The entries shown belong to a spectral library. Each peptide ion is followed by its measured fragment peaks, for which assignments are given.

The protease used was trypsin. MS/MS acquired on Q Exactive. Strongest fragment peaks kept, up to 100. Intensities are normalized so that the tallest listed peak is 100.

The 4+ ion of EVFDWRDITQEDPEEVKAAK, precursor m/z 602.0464
120.0810 : 100 imm(F)
129.0658 : 4
129.1024 : 52 y1-H2O
130.0499 : 5
130.0651 : 5
130.0862 : 9 y1-NH3
136.0758 : 13
138.0917 : 9
145.0972 : 5 y3 2+
147.0766 : 6
147.1127 : 14 y1
155.1177 : 5
156.1021 : 6
157.1335 : 5
159.0916 : 14 imm(W)
173.0924 : 6
173.1286 : 16
175.1192 : 5
183.1128 : 44
185.0919 : 5
185.1650 : 5
187.0713 : 5
187.1077 : 6
187.1439 : 4
195.0764 : 7
197.1279 : 6
199.0719 : 7
199.1076 : 15
200.1395 : 5 y2-H2O
201.0871 : 5
201.1233 : 75 a2
211.1074 : 9 b2-H2O
212.1034 : 7
213.0868 : 11
215.1388 : 8
216.2886 : 10
217.0787 : 8
218.1504 : 8 y2
227.0659 : 5
227.1024 : 21
228.1342 : 5
229.1184 : 16 b2
230.1139 : 15
234.1085 : 4
235.1076 : 7
240.1336 : 6
241.0811 : 10
243.1338 : 11
244.0919 : 6
245.0747 : 7
258.1078 : 4
263.1032 : 14
272.1714 : 10
289.1868 : 16 y3
298.1400 : 7
326.2073 : 16
342.1300 : 5 int. EDP
355.1239 : 6
356.1476 : 18 int. PEE
357.2210 : 5
358.1686 : 7
403.2034 : 5
417.2836 : 14 y4
427.2384 : 5 y8-H2O 2+
432.2276 : 4
436.2483 : 35 y8 2+
455.2128 : 10 int. PEEV
458.2141 : 18 int. DWR
471.1715 : 6 int. EDPE
516.3513 : 12 y5
543.3040 : 9
571.2994 : 6 int. WRDI
573.2399 : 9 int. DWRD
583.3080 : 5 int. PEEVK
592.3761 : 9
629.3198 : 5
636.3340 : 6
645.3931 : 16 y6
646.3878 : 5
654.3399 : 14
658.3304 : 5
672.3492 : 6
686.3205 : 5
720.3115 : 10
725.3803 : 9
743.3864 : 6
769.3653 : 6
774.4361 : 15 y7
787.3735 : 5
800.4023 : 5
833.3943 : 7 b6
858.4095 : 5
871.4921 : 33 y8
916.4409 : 5
929.4423 : 4
930.4099 : 15 b7-H2O
986.5069 : 5 y9
1043.4927 : 4 b8-H2O
1044.4753 : 14 b8-NH3
1159.4982 : 4
Posterior probability: 99%

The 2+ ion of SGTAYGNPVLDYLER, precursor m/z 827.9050
120.0810 : 14
127.0392 : 23
129.1024 : 14
136.0757 : 43 imm(Y)
141.0659 : 3 int. GT-H2O
145.0493 : 6
145.0610 : 4 b2
155.0811 : 6 int. TA-H2O
159.0764 : 5 int. GT
159.0918 : 3
167.0818 : 4
169.0493 : 10
169.0974 : 3
169.1335 : 13 int. PV-CO
171.1125 : 5
173.0920 : 6 int. TA
175.1191 : 30 y1
183.1489 : 8
185.0919 : 4
187.0586 : 16
187.1083 : 4
187.1437 : 6
188.0716 : 4
197.1283 : 13 int. PV
199.1079 : 3
200.1025 : 9
201.0872 : 4
201.1230 : 8 int. LD-CO
202.0820 : 5
205.0707 : 12
207.1126 : 10 int. AY-CO
211.1446 : 6
212.1031 : 9 int. NP
213.0862 : 6
215.1392 : 9 int. LE-CO
218.1146 : 4 a3
221.0910 : 4 int. YG
226.1179 : 5
227.1039 : 4
228.0976 : 46 b3-H2O
228.1367 : 3
229.0717 : 7
229.1201 : 5 int. LD
230.1147 : 4 int. GTA
235.1082 : 7 int. AY
240.1355 : 3
243.1332 : 5 int. LE
244.1297 : 6
245.1275 : 3
246.1083 : 25 b3
247.0805 : 5
254.1136 : 4
263.1034 : 4
269.1242 : 4 int. GNP
271.1390 : 14
273.1190 : 4
281.1238 : 6
287.1348 : 4 y2-NH3
298.1024 : 4
299.1351 : 32 b4-H2O
304.1614 : 8 y2
310.2118 : 5 int. PVL
317.1467 : 11 b4
318.1455 : 4
326.1714 : 3
335.1336 : 5 int. YGN
346.1397 : 5
351.1302 : 4
364.1503 : 10
369.1382 : 7
369.2207 : 5
392.1809 : 4 int. LDY
417.1770 : 7
417.2467 : 9 y3
425.2391 : 13 int. PVLD
434.2033 : 5
435.1849 : 4
444.1913 : 3
453.1693 : 8
462.1963 : 5 b5-H2O
501.2074 : 4
519.2192 : 8 b6-H2O
563.2798 : 4 y4-NH3
580.3089 : 66 y4
588.3088 : 4 y10 2+
616.2371 : 8
695.3356 : 17 y5
707.4179 : 3
792.4820 : 13
793.4725 : 5
808.4210 : 21 y6
810.4867 : 16
907.4936 : 8 y7
987.5258 : 4
1004.5406 : 100 y8
1101.5583 : 3 y9-NH3
1118.5862 : 13 y9
1175.6052 : 52 y10
1338.6688 : 19 y11
1409.6978 : 3 y12
Posterior probability: 99%

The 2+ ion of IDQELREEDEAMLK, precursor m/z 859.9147
120.0812 : 8
127.0871 : 3
129.1023 : 100 y1-H2O
130.0499 : 3
130.0863 : 57 y1-NH3
136.0631 : 4
136.0758 : 16
141.1025 : 3
143.1180 : 8
147.0767 : 6
147.1127 : 82 y1
155.0815 : 3
169.0975 : 8
171.1130 : 9
173.0922 : 3 int. EA-CO
175.0900 : 6 int. AM-CO
175.1192 : 7
183.1138 : 7
185.0929 : 3
186.1243 : 9
187.1082 : 8
197.1642 : 3
199.1077 : 7
201.0876 : 8 int. EA
201.1232 : 14 a2
203.0855 : 10 int. AM
212.1040 : 5
214.1184 : 3
215.1393 : 5 int. EL-CO
217.0825 : 5 int. ED-CO
217.1374 : 9
217.8549 : 15
226.1194 : 6
227.1024 : 3
229.1177 : 11 b2
240.0981 : 3 int. QE-H2O
240.1338 : 13
241.0828 : 3
242.1859 : 15 y2-H2O
243.1346 : 6 int. EL
244.0929 : 11 int. DQ
244.1297 : 2
245.0762 : 12 int. ED
249.1608 : 6
258.1096 : 8 int. QE
258.1442 : 3
260.1966 : 65 y2
277.1555 : 3
285.1555 : 6
316.1141 : 8 int. DEA
332.1282 : 6 int. EAM
341.1475 : 3
357.1779 : 6 b3
373.1358 : 3 int. DQE
374.1189 : 3 int. EED
391.2388 : 18 y3
462.2757 : 17 y4
474.2779 : 8
486.2174 : 8 b4
564.7667 : 12 b9 2+
573.3069 : 3 y5-H2O
591.3176 : 15 y5
599.3090 : 3 b5
615.2828 : 6
629.2831 : 12 b10 2+
643.3052 : 6
664.8011 : 6 b11 2+
686.3578 : 7
745.8617 : 11 y12 2+
755.4034 : 7 b6
772.3492 : 7
843.3886 : 7
883.3753 : 3
884.4437 : 3 b7
900.4017 : 13
946.4241 : 6 y8-H2O
972.4292 : 3
1013.4963 : 10 b8
1014.4823 : 9
1015.4531 : 3
1029.4546 : 7
1100.4912 : 10
1128.5167 : 49 b9
1144.4801 : 3
1203.5284 : 7
1215.5117 : 12
1216.5458 : 3
1229.5778 : 5
1231.5354 : 9
1233.5868 : 3
1257.5575 : 33 b10
1300.5875 : 14
1328.5945 : 46 b11
1345.6270 : 3 y11-NH3
1431.6489 : 30 a12
1432.6343 : 23
1459.6368 : 38 b12
1544.7246 : 20 a13
1572.7213 : 11 b13
1590.7466 : 3
Posterior probability: 99%